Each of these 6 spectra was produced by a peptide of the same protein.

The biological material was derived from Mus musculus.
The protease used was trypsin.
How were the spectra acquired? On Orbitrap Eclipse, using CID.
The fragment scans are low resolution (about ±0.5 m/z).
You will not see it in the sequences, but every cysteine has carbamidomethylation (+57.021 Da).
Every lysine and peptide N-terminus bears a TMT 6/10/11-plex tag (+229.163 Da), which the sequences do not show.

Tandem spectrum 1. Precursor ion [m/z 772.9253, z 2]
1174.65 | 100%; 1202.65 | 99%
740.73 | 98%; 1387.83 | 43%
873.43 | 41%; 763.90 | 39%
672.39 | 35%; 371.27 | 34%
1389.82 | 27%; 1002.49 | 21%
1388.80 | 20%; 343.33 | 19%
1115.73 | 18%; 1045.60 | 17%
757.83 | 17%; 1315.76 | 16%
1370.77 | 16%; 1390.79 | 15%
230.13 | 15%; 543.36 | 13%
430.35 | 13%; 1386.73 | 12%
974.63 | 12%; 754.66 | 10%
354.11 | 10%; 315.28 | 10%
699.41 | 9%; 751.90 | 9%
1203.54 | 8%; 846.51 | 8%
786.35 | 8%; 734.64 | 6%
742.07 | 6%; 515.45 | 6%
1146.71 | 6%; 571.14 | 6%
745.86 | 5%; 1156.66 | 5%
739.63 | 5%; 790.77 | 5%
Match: ISLESSQAEPVR, 99%
Assignments:
a1	315.28
b1	343.33
y3	371.27
b2	430.35
a3	515.45
b3	543.36
b4	672.39
y6	699.41
precursor-H2O(2+)	763.90
y7	786.35
b6	846.51
y8	873.43
b7	974.63
y9	1002.49
b8	1045.60
y10	1115.73
a9	1146.71
b9-H2O	1156.66
b9	1174.65
y11	1202.65
y11 13C	1203.54
b11	1370.77

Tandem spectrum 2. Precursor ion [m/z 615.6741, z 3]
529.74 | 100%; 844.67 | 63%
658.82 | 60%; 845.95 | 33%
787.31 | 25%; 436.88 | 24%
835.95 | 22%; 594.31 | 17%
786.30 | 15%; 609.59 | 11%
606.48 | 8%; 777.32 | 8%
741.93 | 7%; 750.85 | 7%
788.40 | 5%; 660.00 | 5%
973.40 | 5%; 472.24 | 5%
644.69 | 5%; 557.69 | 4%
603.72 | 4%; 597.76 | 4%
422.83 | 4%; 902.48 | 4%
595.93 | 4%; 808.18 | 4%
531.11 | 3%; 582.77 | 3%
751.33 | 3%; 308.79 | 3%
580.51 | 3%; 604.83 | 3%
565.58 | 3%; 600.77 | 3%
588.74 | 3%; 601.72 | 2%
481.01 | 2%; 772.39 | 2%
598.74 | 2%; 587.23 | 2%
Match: GKVEADEEPSAVR, 99%
Assignments:
b4(2+)	436.88
b6(2+) or y5	529.74
b7(2+)	594.31
b2	644.69
b8(2+)	658.82
b11(2+)	786.30
b12(2+)	835.95
a4	844.67
y8	902.48

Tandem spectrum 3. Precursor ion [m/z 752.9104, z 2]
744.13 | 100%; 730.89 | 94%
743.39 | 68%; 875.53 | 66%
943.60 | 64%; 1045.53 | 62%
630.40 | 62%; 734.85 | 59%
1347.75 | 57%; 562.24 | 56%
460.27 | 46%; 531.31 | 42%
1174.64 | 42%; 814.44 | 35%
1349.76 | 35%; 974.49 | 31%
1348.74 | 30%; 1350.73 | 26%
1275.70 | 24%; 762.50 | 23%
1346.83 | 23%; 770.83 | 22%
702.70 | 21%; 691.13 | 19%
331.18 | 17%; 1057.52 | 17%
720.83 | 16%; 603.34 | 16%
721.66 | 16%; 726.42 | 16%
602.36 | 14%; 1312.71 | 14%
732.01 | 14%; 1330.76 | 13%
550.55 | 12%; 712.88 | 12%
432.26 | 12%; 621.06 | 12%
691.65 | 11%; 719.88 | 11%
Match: TEAVLAENTTAR, 99%
Assignments:
b1	331.18
a2	432.26
b2	460.27
b3	531.31
y5	562.24
a4	602.36
b4	630.40
b5-NH3	726.42
b5	743.39
precursor-H2O(2+)	744.13
y7	762.50
b6	814.44
y8	875.53
b7	943.60
y9	974.49
y10	1045.53
b8	1057.52
y11	1174.64
b11-H2O	1312.71
b11	1330.76

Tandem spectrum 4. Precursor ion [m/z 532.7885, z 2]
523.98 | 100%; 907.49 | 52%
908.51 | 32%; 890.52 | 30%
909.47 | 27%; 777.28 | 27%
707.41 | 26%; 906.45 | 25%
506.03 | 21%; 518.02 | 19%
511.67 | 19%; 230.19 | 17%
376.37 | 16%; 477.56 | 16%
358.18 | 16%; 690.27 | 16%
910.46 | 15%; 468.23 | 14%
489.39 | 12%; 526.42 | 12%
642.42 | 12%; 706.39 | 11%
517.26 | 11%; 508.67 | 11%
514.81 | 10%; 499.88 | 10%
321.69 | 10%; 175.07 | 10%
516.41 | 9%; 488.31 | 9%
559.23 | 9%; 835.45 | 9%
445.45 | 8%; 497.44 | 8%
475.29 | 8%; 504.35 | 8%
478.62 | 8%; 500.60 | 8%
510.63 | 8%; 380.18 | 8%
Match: QSNMSLR, 98%
Assignments:
y1	175.07
b1	358.18
b2	445.45
y4-H2O	488.31
y4	506.03
precursor-H2O(2+)	523.98
b3	559.23
b4	690.27
y6	707.41
b5	777.28
b6	890.52

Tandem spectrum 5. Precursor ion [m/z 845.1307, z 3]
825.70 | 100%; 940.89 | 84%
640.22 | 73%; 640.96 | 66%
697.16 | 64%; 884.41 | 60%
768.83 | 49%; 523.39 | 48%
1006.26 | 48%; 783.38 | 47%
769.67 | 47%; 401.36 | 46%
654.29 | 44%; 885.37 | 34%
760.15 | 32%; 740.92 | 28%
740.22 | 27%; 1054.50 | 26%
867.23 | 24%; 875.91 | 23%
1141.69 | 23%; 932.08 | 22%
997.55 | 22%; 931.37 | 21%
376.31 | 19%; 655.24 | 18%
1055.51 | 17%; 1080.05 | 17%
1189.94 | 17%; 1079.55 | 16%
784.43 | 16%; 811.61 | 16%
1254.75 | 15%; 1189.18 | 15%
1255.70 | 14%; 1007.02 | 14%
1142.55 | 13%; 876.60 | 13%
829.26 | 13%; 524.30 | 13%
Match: KVDFSEDLSGLTEMFK, 99%
Assignments:
y1	376.31
b3(2+)	401.36
y2	523.39
y2 13C	524.30
b7(2+)	640.22
y3	654.29
y3 13C	655.24
b8(2+)	697.16
b9(2+)	740.22
b10(2+)	768.83
y4	783.38
y4 13C	784.43
b11(2+)	825.70
y13(2+) or b12-H2O(2+)	867.23
b12(2+)	875.91
y5	884.41
y5 13C	885.37
b13(2+)	940.89
y6	997.55
b14(2+)	1006.26
y7	1054.50
y7 13C	1055.51
b15(2+)	1080.05
y8	1141.69
y8 13C	1142.55
y9	1254.75
y9 13C	1255.70

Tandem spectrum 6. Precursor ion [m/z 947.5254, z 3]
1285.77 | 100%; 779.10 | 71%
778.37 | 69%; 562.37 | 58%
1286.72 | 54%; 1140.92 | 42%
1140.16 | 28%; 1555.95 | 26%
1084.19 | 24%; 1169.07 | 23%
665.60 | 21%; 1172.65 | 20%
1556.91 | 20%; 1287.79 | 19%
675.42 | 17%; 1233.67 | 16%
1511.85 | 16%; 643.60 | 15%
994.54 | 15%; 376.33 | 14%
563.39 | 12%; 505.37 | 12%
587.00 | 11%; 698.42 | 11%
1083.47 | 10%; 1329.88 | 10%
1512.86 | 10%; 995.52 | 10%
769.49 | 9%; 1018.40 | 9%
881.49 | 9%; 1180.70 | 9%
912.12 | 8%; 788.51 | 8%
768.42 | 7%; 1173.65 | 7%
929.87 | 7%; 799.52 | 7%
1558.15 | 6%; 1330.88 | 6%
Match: QLQVTNSGDIPEPITTEILGEK, 99%
Assignments:
y1	376.33
y2	505.37
y3	562.37
y3 13C	563.39
b9(2+)	587.00
b10(2+)	643.60
y10(2+)	665.60
y4	675.42
b4	698.42
y12-H2O(2+)	769.49
y12(2+)	778.37
y5	788.51
b5	799.52
b18(2+)	1083.47
b19(2+)	1140.16
b20(2+)	1169.07
b9	1172.65
b9 13C	1173.65
b10	1285.77
b10 13C	1286.72
y10	1329.88
y10 13C	1330.88
b12	1511.85
b12 13C	1512.86
y12	1555.95
y12 13C	1556.91

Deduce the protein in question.
Proliferation marker protein Ki-67 (Mki67, E9PVX6).